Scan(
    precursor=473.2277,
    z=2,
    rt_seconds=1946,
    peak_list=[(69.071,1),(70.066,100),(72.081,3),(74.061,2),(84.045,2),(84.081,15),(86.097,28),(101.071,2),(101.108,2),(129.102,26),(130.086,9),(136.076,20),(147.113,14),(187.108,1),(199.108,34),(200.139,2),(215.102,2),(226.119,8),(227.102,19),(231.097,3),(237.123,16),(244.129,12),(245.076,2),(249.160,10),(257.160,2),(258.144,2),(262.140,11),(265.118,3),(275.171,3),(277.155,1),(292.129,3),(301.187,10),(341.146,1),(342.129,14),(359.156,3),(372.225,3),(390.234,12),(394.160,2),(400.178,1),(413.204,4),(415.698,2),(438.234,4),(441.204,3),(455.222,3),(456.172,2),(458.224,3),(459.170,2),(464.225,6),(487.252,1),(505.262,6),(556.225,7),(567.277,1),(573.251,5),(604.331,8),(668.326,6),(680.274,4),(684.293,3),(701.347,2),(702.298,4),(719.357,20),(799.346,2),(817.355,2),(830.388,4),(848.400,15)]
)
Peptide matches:
- PEDVDKDK 99%
Mass error: -4.5 ppm
Intensity explained: 70%
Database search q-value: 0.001
Protein: Small heat shock protein (hsp20, D8DTJ5)
Species: Segatella baroniae
Neutral mass: 944.441 Da
Cleavage: one end was not made by the enzyme
Stretches of unproven order: none
Annotated peaks:
70.07: immonium P
72.08: immonium V
84.05: immonium E-H2O
84.08: immonium K-NH3
101.11: immonium K
129.10: y1-H2O
130.09: y1-NH3
147.11: y1
187.11: internal-DV-CO
199.11: a2
215.10: internal-DV
227.10: b2
244.13: y2-H2O
245.08: internal-ED
262.14: y2
342.13: b3
359.16: internal-DKD
372.23: y3-H2O
390.23: y3
400.18: b7++
415.70: y7-H2O++
458.22: internal-DVDK
459.17: internal-EDVD
464.23: prec-H2O++
487.25: y4-H2O
505.26: y4
556.23: b5
604.33: y5
701.35: y6-H2O
719.36: y6
799.35: b7
830.39: y7-H2O
848.40: y7

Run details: The biological material was derived from Segatella baroniae B14. Recorded for this sample: strain: B14; material: cells; medium: M2-B. Peptides were produced with trypsin as the protease. The fragmentation method was HCD, and the measurements were made on Q Exactive HF.